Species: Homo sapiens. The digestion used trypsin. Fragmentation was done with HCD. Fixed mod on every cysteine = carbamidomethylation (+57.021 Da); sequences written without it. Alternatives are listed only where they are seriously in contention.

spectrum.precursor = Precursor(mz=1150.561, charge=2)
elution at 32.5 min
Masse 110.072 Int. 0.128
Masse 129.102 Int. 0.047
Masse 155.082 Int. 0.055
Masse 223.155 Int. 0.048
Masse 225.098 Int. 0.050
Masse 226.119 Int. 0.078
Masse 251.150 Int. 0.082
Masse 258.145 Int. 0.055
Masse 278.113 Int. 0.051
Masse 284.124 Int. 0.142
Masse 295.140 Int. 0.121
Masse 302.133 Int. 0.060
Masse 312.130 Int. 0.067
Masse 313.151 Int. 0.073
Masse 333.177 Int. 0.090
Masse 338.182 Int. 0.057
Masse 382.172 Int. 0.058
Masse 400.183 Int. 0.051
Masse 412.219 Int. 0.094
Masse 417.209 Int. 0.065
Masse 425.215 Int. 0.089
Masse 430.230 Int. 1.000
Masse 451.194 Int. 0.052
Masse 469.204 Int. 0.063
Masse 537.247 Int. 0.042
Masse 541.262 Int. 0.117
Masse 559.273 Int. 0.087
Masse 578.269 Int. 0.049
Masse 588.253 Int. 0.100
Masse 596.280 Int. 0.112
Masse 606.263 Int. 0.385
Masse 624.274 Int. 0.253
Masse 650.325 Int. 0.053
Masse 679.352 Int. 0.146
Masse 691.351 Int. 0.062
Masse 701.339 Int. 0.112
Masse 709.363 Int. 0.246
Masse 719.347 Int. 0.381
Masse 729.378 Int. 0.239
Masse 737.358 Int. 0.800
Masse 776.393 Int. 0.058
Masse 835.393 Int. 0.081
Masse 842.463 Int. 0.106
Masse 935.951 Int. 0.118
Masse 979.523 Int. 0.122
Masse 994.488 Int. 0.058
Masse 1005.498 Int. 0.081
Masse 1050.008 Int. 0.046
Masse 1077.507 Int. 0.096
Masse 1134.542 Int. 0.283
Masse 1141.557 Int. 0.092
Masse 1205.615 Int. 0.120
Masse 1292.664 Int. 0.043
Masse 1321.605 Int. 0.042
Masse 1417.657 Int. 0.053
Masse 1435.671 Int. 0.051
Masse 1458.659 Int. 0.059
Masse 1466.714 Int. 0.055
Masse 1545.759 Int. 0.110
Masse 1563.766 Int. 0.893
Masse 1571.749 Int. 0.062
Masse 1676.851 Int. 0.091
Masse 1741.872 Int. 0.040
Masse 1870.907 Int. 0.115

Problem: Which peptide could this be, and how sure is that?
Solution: SPQSSHLPSSSPEHLGLEPGEK
Chance of being right: 99%

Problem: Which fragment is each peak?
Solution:
333.18: y3
430.23: y4
559.27: y5
729.38: y7
842.46: y8
979.52: y9
1205.62: y11
1466.71: y14
1563.77: y15
1676.85: y16
994.49: y19²⁺
313.15: b3
400.18: b4
624.27: b6
737.36: b7
1321.61: b13
1458.66: b14
1571.75: b15
1870.91: b18
935.95: b18²⁺
1077.51: b21²⁺
129.10: y1-H2O
258.15: y2-H2O
412.22: y4-H2O
541.26: y5-H2O
1545.76: y15-H2O
1050.01: y20-NH3²⁺
295.14: b3-H2O
382.17: b4-H2O
469.20: b5-H2O
606.26: b6-H2O
719.35: b7-H2O
596.28: a6
709.36: a7
1141.56: precursor-H2O²⁺
155.08: int. PG
223.16: int. HL-CO
225.10: int. SH
226.12: int. PQ
251.15: int. HL
284.12: int. EPG
312.13: int. SSH
338.18: int. SHL
425.22: int. SSHL
451.19: int. SPEH
650.33: int. PQSSHL
110.07: Imm-H

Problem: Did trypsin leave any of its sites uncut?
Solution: No missed cleavages.

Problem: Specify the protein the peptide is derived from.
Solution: Interleukin-4 receptor subunit alpha (IL4R, P24394), residues 664 to 685.